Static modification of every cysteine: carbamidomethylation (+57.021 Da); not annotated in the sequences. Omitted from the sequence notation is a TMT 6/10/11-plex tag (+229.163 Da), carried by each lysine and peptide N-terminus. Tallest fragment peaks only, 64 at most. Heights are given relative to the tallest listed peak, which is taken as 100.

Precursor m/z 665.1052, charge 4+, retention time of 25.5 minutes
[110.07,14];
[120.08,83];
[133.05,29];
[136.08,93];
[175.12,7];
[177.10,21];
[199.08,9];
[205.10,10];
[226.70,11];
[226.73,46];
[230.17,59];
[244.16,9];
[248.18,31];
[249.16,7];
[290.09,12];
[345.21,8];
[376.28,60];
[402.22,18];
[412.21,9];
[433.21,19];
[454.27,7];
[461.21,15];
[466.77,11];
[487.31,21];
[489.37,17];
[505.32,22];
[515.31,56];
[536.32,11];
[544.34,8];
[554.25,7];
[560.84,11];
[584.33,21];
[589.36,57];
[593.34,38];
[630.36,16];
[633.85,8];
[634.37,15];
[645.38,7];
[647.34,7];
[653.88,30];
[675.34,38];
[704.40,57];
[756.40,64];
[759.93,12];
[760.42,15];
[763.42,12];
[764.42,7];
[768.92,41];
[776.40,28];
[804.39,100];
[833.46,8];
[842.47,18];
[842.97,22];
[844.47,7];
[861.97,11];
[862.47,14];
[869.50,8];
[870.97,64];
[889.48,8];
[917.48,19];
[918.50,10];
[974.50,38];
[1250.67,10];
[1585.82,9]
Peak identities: 120.08 (imm. F) | 133.05 (imm. C(cam)) | 177.10 (internal-GF-CO) | 205.10 (internal-GF) | 230.17 (intact tag) | 244.16 (y2-H2O^2) | 290.09 (internal-CE) | 345.21 (b1) | 376.28 (y1) | 402.22 (b2) | 487.31 (a3) | 505.32 (y2) | 515.31 (b3) | 544.34 (internal-EGK) | 560.84 (y5^2) | 589.36 (y6^2) | 634.37 (y3) | 645.38 (internal-TEGK) | 647.34 (a4) | 653.88 (y7^2) | 675.34 (b4) | 704.40 (y8^2) | 759.93 (y9-H2O^2) | 760.42 (y9-H2O^2 iso1) | 763.42 (y4) | 764.42 (y4 iso1) | 768.92 (y9^2) | 776.40 (a5) | 804.39 (b5) | 833.46 (y10-H2O^2) | 842.47 (y10^2) | 842.97 (y10^2 iso1) | 861.97 (y11-H2O^2) | 862.47 (y11-NH3^2) | 870.97 (y11^2) | 889.48 (a6) | 917.48 (b6) | 918.50 (b6 iso1) | 974.50 (b7)
Potential peptides:
* DGICEIGFETEGKEEEK | 99%
Modified residues: only the fixed ones
Formula: C106[13C]12H188N23[15N]3O40S
Calculated mass: 2656.3510 Da
Error: +15.3 ppm
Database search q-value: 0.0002
Neutral mass: 2656.392 Da

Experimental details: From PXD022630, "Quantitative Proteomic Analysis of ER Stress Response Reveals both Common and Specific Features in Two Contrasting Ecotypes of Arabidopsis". Organism(s): Arabidopsis thaliana. Recorded for this sample: material: whole seedlings. For digestion, trypsin was used. Instrument: Q Exactive; fragmentation: HCD.